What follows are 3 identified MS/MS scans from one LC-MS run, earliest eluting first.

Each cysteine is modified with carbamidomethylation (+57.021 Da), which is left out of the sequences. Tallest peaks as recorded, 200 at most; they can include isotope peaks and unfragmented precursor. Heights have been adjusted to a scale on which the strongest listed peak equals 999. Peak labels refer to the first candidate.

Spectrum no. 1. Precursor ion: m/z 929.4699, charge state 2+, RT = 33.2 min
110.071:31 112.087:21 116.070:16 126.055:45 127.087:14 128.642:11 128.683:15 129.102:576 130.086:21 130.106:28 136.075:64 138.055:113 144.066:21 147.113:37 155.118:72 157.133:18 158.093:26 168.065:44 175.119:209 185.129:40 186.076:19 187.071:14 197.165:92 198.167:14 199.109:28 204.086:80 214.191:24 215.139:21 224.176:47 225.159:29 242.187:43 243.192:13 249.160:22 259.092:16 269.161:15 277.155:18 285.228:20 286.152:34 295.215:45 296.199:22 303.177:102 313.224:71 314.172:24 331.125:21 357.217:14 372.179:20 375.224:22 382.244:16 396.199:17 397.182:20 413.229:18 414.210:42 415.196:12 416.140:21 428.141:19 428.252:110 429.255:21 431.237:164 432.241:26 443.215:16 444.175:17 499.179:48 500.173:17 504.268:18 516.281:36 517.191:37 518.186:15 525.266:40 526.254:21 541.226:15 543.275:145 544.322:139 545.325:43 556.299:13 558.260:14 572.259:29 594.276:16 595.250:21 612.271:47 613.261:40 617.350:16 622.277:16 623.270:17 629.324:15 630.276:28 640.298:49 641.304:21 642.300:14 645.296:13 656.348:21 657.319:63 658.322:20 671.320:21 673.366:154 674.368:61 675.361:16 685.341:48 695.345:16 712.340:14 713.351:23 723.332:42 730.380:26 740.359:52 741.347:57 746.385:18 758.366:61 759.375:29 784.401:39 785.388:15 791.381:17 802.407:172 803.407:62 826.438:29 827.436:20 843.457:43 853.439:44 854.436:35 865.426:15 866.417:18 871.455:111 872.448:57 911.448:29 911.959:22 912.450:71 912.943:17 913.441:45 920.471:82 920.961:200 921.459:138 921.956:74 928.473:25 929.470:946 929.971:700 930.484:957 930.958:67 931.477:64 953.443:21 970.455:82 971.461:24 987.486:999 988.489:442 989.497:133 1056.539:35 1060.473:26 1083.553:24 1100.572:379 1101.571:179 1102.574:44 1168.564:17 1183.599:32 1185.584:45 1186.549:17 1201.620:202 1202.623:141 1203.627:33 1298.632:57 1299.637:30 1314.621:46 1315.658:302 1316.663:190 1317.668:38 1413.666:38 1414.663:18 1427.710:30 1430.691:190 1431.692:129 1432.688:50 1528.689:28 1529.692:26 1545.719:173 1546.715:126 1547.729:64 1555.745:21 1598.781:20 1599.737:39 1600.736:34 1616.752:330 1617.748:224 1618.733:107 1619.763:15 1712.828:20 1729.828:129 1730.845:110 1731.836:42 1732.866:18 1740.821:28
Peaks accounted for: imm. R-NH3 (112.087); int LA-CO (157.133); y1-NH3 (158.093); y1 (175.119); int LA (185.129); int AD (187.071); a2 (214.191); int TI (215.139); b2-H2O (224.176); b2-NH3 (225.159); b2 (242.187); b2 iso1 (243.192); int EE (259.092); a3 (285.228); y2-NH3 (286.152); b3-H2O (295.215); b3-NH3 (296.199); y2 (303.177); b3 (313.224); int DNT (331.125); int EEI (372.179); y3-H2O (413.229); y3-NH3 (414.210); int ADDN (416.140); b4 (428.252); b4 iso1 (429.255); y3 (431.237); y3 iso1 (432.241); int GQEE (444.175); b5-H2O (525.266); b5-NH3 (526.254); b5 (543.275); y4 (544.322); y4 iso1 (545.325); a6 (629.324); b6-NH3 (640.298); b6-NH3 iso1 (641.304); b6 (657.319); b6 iso1 (658.322); y5 (673.366); y5 iso1 (674.368); a7 (730.380); b7-H2O (740.359); b7-NH3 (741.347); b7 (758.366); b7 iso1 (759.375); y6-H2O (784.401); y6-NH3 (785.388); y6 (802.407); y6 iso1 (803.407); a8 (843.457); b8-H2O (853.439); b8-H2O iso1 (854.436); y15++ (865.426); b8 (871.455); b9-NH3 (911.448); y7-H2O (912.450); y7-NH3 (913.441); precursor-H2O++ (920.471); precursor-NH3++ (920.961); precursor-NH3++ iso1 (921.459); precursor-NH3++ iso2 (921.956); precursor++ (929.470); precursor++ iso1 (929.971); y8-NH3 (970.455); y8-NH3 iso1 (971.461); y8 (987.486); y8 iso1 (988.489); y8 iso2 (989.497); b10 (1056.539); y9-NH3 (1083.553); y9 (1100.572); y9 iso1 (1101.571); y9 iso2 (1102.574); y10-H2O (1183.599); b11 (1185.584); y10 (1201.620); y10 iso1 (1202.623); y10 iso2 (1203.627); y11-NH3 (1298.632); y11-NH3 iso1 (1299.637); b12 (1314.621); y11 (1315.658); y11 iso1 (1316.663); y11 iso2 (1317.668); y12-NH3 (1413.666); y12-NH3 iso1 (1414.663); b13 (1427.710); y12 (1430.691); y12 iso1 (1431.692); y12 iso2 (1432.688); y13-NH3 (1528.689); y13-NH3 iso1 (1529.692); y13 (1545.719); y13 iso1 (1546.715); y13 iso2 (1547.729); y14-NH3 (1599.737); y14-NH3 iso1 (1600.736); y14 (1616.752); y14 iso1 (1617.748); y15-NH3 (1712.828); y15 (1729.828); y15 iso1 (1730.845); y15 iso2 (1731.836)
Ranking:
1. KLADDNTIGQEEIQQR (confidence 99%)
From protein: Spectrin alpha chain, non-erythrocytic 1 (SPTAN1, G1T346); Observed mass: 1856.925 Da; Stretches of unproven order: G9-Q10

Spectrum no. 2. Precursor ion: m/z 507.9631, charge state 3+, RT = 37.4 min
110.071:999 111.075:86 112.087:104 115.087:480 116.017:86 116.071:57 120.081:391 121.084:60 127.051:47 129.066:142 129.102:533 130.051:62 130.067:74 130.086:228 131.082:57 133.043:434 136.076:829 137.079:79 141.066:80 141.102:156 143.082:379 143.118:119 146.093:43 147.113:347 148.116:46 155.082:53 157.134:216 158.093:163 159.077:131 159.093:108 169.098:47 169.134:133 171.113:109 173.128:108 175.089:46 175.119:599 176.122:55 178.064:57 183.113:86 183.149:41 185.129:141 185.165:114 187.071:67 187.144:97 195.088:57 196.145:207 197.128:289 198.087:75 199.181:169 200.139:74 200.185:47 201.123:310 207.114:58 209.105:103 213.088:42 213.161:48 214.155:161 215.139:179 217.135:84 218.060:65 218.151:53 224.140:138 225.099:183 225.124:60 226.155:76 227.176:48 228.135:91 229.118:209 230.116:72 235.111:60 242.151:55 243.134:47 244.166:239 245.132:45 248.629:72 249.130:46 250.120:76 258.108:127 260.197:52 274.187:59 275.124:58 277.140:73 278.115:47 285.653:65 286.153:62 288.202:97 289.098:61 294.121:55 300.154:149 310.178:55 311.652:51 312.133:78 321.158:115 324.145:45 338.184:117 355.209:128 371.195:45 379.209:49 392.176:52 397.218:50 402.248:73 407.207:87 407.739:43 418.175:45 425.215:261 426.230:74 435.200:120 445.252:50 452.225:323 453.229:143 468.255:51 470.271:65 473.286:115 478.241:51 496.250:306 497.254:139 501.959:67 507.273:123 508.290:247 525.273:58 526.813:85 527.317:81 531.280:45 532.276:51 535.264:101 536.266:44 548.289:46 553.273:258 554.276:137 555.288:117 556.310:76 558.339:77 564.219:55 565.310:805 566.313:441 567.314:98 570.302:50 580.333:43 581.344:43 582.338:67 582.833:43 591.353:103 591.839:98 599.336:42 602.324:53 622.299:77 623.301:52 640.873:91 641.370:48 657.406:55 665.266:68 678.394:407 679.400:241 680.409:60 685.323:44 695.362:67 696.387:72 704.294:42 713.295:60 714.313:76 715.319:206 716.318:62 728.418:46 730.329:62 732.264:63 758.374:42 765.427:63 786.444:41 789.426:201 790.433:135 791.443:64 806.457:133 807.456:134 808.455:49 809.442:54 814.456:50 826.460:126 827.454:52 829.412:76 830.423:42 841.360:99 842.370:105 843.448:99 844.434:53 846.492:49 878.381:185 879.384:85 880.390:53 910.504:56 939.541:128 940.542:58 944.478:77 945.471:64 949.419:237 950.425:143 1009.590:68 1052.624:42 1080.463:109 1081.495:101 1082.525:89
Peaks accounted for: imm. R-NH3 (112.087); y1-H2O (129.102); y1-NH3 (130.086); y1 (147.113); y1 iso1 (148.116); a2 (214.155); b2-H2O (224.140); b2-NH3 (225.124); y2-H2O (226.155); b2 (242.151); y2 (244.166); y8++ (470.271); precursor-H2O+++ (501.959); y9++ (526.813); y9++ iso1 (527.317); y5 (556.310); b10-H2O++ (580.333); y10-H2O++ (582.338); y11++ (640.873); y11++ iso1 (641.370); y7-NH3 (809.442); y7 (826.460); y8 (939.541); y8 iso1 (940.542); y9 (1052.624)
Ranking:
1. QLVEIINRPNTPK (confidence 90%)
From protein: Transportin-1 (TNPO1, G1T568); Observed mass: 1520.867 Da; Stretches of unproven order: Q1-L2, V3-E4, N7-R8, P9-T11
Probably co-isolated: HSSLAGCQIINYR (3+, m/z 506.92): y1 (175.119); b2 (225.099); b3 (312.133); y2 (338.184); b4 (425.215); y3 (452.225); b5 (496.250); b6 (553.273); y4 (565.310); y5 (678.394); y6 (806.457); b8 (841.360)

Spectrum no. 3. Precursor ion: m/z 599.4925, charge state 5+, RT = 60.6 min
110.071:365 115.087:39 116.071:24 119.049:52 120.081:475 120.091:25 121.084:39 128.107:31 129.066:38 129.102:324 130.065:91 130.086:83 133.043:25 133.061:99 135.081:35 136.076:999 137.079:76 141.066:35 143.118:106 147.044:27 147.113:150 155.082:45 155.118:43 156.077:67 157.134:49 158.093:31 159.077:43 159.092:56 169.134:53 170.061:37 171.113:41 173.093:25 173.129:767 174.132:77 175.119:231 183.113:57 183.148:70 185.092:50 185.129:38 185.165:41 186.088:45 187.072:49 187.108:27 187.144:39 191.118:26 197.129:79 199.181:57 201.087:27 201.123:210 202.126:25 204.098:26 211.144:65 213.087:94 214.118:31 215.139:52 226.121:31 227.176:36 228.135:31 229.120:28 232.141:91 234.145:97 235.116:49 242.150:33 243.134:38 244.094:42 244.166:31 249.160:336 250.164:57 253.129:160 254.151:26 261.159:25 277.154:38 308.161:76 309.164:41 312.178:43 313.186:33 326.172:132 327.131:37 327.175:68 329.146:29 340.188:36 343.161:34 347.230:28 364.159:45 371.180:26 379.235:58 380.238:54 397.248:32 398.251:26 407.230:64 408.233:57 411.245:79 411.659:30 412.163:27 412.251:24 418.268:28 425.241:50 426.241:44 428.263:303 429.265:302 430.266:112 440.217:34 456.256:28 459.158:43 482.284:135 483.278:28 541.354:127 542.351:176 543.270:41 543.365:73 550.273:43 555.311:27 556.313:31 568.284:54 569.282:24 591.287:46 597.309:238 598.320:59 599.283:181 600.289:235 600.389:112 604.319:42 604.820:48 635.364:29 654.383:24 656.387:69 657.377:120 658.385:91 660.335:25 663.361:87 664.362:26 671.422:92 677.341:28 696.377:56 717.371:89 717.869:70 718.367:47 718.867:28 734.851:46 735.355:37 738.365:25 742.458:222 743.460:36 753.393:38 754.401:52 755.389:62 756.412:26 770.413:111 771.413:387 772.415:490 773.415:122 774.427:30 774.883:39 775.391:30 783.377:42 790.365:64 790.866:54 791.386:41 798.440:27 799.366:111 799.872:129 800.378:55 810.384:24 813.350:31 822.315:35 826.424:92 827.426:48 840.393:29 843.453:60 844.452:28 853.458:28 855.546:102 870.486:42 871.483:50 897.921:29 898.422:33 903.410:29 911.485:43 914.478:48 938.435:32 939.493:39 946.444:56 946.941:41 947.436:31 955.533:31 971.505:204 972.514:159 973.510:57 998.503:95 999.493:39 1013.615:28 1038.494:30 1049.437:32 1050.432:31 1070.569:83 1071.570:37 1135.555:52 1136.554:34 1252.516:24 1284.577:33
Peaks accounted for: imm. H (110.071); imm. F (120.081); imm. F iso1 (121.084); imm. Y (136.076); imm. Y iso1 (137.079); y1-NH3 (158.093); y1 (175.119); int VGA (228.135); a2 (249.160); a2 iso1 (250.164); b2 (277.154); y2 (312.178); int PEH (364.159); y3 (411.245); y3 iso1 (412.251); y4 (482.284); b10-NH3++ (543.270); int PEHVGA (591.287); y5 (597.309); y11++ (604.319); y11++ iso1 (604.820); y12-NH3++ (660.335); y6 (696.377); y13++ (717.371); y13++ iso1 (717.869); y13++ iso2 (718.367); y13++ iso3 (718.867); y14++ (774.883); y14++ iso1 (775.391); b8 (826.424); b8 iso1 (827.426); y15++ (840.393); y7 (843.453); y7 iso1 (844.452); y16++ (897.921); y16++ iso1 (898.422); y8 (914.478); b9 (939.493); y17++ (946.444); y17++ iso1 (946.941); y17++ iso2 (947.436); y9 (971.505); y9 iso1 (972.514); y9 iso2 (973.510); y10 (1070.569); y10 iso1 (1071.570)
Ranking:
1. YIANLGHGLYPDMDPEHVGAFVDAVHR (confidence 99%)
From protein: Uroporphyrinogen decarboxylase (UROD, G1SL80); Observed mass: 2992.426 Da; Stretches of unproven order: Y1-I2, A3-G8, P15-E16
Probably co-isolated: SIEDFAHSSFQMALSK (3+, m/z 599.96): y1 (147.113); b2 (201.123); y2 (234.145); y3 (347.230); y4 (418.268); y9 (998.503); y10 (1135.555)

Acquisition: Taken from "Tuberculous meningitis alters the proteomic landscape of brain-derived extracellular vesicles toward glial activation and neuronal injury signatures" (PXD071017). The sample material stems from Oryctolagus cuniculus. Brain-derived extracellular vesicles were isolated from young rabbits with tuberculous meningitis (Mycobacterium tuberculosis infection) and from age-matched uninfected controls. Label-free proteomics compared the EV protein content between infected and uninfected animals, with 5 animals per group. Brain tissue EVs isolated by differential centrifugation and size exclusion chromatography; SDS solubilization, trypsin/LysC digestion, C18 desalting; nanoLC-MS/MS on Orbitrap Exploris 240, 110 min gradient, label-free. Peptides were generated by digestion with trypsin. The experiment used Orbitrap Exploris 240 as its mass spectrometer.